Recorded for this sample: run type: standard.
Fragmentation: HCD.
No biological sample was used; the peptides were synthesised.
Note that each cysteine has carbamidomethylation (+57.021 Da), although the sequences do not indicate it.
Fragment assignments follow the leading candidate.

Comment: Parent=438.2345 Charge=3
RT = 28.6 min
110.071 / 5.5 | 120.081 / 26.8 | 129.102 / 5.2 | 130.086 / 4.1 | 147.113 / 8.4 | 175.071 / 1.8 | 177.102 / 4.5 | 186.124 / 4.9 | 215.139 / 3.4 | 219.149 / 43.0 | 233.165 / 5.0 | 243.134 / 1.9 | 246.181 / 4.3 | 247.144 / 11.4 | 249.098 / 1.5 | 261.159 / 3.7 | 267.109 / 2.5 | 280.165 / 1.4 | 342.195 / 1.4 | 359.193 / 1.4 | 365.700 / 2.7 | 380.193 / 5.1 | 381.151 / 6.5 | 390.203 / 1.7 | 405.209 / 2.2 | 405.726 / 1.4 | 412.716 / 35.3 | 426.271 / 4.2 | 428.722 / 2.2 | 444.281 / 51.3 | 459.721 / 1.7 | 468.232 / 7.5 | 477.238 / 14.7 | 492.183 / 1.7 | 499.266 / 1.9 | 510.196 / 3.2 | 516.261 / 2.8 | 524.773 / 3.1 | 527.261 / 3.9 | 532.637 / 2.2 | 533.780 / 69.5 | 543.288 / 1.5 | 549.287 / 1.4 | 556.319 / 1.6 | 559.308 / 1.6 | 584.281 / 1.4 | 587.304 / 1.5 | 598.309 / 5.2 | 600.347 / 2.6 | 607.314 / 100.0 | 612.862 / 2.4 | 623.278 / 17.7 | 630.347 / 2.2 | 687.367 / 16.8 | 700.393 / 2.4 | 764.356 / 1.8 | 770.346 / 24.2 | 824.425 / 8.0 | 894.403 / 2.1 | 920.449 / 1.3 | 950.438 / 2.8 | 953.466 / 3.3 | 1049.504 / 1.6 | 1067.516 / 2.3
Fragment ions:
147.113,y1+ +K
246.181,y2+ +V
444.281,y4+ +PT
559.308,y5+ +D
630.347,y6+ +A
687.367,y7+ +G
824.425,y8+ +H
412.716,y8++
953.466,y9+ +E
477.238,y9++
533.780,y10++ +L
607.314,y11++ +F
405.209,y11+++
247.144,b2+ +VF
1067.516,b10+
129.102,y1-H2O+
130.086,y1-NH3+
426.271,y4-H2O+
468.232,y9-H2O++
524.773,y10-H2O++
598.309,y11-H2O++
1049.504,b10-H2O+
219.149,a2+
215.139,int LE-CO
233.165,int FL-CO
243.134,int LE
249.098,int EH-H2O
261.159,int FL
267.109,int EH
380.193,int LEH
381.151,int HGAD
390.203,int FLE
527.261,int FLEH
110.071,immonium H
120.081,immonium F
Best candidate: VFLEHGADPTVK [high]
Elemental formula: C60H93N15O18
Monoisotopic mass: 1311.6823 Da
Mass error: -0.5 ppm
Share of listed intensity explained: 83%
Cleavages seen: 10 of 11